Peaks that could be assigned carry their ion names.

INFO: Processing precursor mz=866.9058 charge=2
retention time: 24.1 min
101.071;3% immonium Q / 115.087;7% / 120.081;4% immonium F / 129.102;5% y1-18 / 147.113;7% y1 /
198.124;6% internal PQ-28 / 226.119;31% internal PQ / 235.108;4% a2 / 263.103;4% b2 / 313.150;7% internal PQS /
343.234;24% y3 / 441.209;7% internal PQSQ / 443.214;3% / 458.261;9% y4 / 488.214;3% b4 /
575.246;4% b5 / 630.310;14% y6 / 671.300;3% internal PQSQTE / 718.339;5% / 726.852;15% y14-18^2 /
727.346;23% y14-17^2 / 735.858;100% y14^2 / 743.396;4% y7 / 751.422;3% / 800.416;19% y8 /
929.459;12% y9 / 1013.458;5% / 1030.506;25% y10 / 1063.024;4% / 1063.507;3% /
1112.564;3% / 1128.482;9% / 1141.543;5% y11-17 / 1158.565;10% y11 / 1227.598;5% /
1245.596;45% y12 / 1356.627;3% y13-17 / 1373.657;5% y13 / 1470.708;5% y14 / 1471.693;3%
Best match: FDPQSQTEGLGDDPVK
Certainty: 99%
Not ruled out: nothing close
Chemical formula: C74H113N19O29
Bonds covered: 12 of 15
Protein's organism: Cellulophaga lytica
Measured neutral mass: 1731.797 Da

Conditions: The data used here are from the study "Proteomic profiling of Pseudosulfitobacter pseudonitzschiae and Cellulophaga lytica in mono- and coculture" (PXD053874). Species listed for the study: Cellulophaga lytica and Pseudosulfitobacter pseudonitzschiae. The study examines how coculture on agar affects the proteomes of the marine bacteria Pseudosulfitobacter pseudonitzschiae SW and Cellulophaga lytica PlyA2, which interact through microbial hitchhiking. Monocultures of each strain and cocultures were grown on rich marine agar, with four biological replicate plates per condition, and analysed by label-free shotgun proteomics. Experimental condition: material: cells from agar colonies; medium: RMAR agar (1.2% agar). Peptides were generated by digestion with trypsin. Instrument: Orbitrap Exploris 480 (fragmentation by HCD).